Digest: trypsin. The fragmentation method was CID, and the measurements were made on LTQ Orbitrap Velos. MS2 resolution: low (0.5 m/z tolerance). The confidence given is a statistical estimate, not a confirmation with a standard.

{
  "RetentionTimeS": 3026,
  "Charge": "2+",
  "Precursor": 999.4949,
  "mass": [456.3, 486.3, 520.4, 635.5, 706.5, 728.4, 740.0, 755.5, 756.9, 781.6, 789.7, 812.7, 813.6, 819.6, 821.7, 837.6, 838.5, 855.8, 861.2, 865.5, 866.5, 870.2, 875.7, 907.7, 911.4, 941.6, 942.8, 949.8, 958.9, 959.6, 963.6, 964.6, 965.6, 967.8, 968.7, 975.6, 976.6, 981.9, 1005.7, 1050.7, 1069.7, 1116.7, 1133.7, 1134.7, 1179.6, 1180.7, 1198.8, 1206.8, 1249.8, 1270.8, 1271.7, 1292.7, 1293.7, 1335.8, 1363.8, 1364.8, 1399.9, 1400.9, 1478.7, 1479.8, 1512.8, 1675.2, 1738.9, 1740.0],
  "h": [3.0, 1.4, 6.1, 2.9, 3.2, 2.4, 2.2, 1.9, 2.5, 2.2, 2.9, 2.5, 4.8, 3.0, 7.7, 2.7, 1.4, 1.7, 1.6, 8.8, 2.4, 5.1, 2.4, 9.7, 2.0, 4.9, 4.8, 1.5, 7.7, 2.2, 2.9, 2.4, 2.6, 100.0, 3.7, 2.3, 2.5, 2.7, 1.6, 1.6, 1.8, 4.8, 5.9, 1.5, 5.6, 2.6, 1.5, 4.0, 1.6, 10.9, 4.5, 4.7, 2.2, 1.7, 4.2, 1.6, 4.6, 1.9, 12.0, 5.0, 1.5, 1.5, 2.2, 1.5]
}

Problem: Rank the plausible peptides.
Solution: IAGDELEHQGELADM(+15.99)IIK, probability 0.99

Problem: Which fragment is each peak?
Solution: {"y4": 520.4, "y5": 635.5, "y6": 706.5, "b7": 728.4, "y13++": 756.9, "y7": 819.6, "y14++": 821.7, "a8": 837.6, "b8": 865.5, "b8 M+1": 866.5, "y16++": 907.7, "a9": 965.6, "b9-H2O": 975.6, "b9-NH3": 976.6, "y10-NH3": 1116.7, "y10": 1133.7, "y10 M+1": 1134.7, "b11": 1179.6, "b11 M+1": 1180.7, "y11": 1270.8, "y11 M+1": 1271.7, "b12": 1292.7, "b12 M+1": 1293.7, "b13": 1363.8, "b13 M+1": 1364.8, "y12": 1399.9, "y12 M+1": 1400.9, "b14": 1478.7, "b14 M+1": 1479.8}

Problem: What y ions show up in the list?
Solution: y4, y5, y6, y7, y10, y11, y12, y13, y14 and y16.

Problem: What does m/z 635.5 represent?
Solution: m/z: 635.5 | Ion: y5 | Description: the last 5 residues (DMIIK), charge 1+

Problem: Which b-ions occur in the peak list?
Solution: b7, b8, b11, b12, b13 and b14.